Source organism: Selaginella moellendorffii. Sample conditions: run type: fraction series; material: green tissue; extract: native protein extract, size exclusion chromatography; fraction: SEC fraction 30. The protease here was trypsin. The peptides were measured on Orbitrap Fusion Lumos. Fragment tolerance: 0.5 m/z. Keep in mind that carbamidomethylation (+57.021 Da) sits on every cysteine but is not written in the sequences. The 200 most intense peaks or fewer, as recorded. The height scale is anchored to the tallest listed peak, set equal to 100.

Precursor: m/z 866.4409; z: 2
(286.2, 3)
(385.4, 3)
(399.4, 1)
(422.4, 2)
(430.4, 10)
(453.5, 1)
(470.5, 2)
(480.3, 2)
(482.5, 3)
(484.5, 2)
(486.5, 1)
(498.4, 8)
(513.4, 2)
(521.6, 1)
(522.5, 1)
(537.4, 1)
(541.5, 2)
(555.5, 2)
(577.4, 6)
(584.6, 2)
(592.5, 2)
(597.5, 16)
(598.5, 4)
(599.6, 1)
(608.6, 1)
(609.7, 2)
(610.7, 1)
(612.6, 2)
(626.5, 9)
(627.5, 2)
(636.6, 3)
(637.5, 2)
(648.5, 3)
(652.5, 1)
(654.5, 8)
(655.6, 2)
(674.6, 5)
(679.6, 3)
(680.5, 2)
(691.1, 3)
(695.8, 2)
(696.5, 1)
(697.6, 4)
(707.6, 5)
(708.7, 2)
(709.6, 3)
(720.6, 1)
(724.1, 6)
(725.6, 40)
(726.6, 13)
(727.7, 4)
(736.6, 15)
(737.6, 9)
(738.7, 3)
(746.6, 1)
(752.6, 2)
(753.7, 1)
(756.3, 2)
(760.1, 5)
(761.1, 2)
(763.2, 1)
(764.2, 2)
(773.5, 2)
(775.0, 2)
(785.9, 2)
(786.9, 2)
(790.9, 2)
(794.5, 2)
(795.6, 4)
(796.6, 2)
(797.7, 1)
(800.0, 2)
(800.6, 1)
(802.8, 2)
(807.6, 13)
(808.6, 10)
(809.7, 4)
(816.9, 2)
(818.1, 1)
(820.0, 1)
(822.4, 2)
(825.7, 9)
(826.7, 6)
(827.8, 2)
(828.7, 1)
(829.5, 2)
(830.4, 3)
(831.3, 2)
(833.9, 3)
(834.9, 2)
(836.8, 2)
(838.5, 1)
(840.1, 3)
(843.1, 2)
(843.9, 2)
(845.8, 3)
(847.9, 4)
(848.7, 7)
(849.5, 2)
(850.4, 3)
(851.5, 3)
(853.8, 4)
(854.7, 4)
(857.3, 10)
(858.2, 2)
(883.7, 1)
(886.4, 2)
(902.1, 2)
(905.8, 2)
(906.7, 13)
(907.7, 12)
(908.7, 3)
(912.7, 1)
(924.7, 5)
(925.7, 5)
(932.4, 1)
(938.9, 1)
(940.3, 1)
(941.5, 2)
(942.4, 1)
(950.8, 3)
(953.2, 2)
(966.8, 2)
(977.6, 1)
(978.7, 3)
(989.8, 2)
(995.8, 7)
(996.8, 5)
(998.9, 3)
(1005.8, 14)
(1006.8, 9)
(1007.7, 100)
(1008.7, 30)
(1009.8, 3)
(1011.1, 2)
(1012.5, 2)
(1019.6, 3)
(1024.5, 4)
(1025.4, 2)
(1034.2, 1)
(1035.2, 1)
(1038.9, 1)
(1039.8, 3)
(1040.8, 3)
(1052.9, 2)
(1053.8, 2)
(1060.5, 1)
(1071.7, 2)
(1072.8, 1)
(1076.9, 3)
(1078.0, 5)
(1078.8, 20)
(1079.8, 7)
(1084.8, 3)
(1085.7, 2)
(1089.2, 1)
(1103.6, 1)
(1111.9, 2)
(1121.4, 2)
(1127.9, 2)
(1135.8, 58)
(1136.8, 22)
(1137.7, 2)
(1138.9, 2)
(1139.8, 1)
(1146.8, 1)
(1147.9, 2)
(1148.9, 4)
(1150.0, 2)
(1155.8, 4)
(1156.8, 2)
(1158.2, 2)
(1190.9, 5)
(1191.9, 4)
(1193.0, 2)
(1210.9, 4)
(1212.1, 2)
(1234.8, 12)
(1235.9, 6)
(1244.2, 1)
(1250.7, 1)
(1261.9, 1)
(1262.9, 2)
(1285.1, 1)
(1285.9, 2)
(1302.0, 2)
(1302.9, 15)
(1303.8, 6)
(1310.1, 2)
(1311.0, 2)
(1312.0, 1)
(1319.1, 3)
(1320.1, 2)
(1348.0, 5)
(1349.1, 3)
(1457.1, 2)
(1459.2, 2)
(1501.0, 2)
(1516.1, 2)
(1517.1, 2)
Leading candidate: DAVVLVGAPDFAM(ox)PTGR (0.99)
Chemical formula: C76H122N20O24S
Backbone bonds with an ion: 10 of 16
Observed mass: 1730.867 Da
Order taken from the database: D1-V3, P9-D10, P14-R17
Ion assignments: b_3+ (286.2) | b_4+ (385.4) | y_4+ (430.4) | b_5+ (498.4) | y_5+ (577.4) | b_6+ (597.5) | b_6+ isotope (598.5) | a_7+ (626.5) | b_7-H2O+ (636.6) | y_6+ (648.5) | b_7+ (654.5) | b_7+ isotope (655.6) | a_8+ (697.6) | b_8-H2O+ (707.6) | b_8-H2O+ isotope (708.7) | b_8+ (725.6) | b_8+ isotope (726.6) | y_7+ (795.6) | y_9+ (1007.7) | y_9+ isotope (1008.7) | y_10+ (1078.8) | y_10+ isotope (1079.8) | b_11+ (1084.8) | b_11+ isotope (1085.7) | y_11+ (1135.8) | y_11+ isotope (1136.8) | b_12+ (1155.8) | b_12+ isotope (1156.8) | y_12+ (1234.8) | y_12+ isotope (1235.9) | b_13+ (1302.9) | b_13+ isotope (1303.8)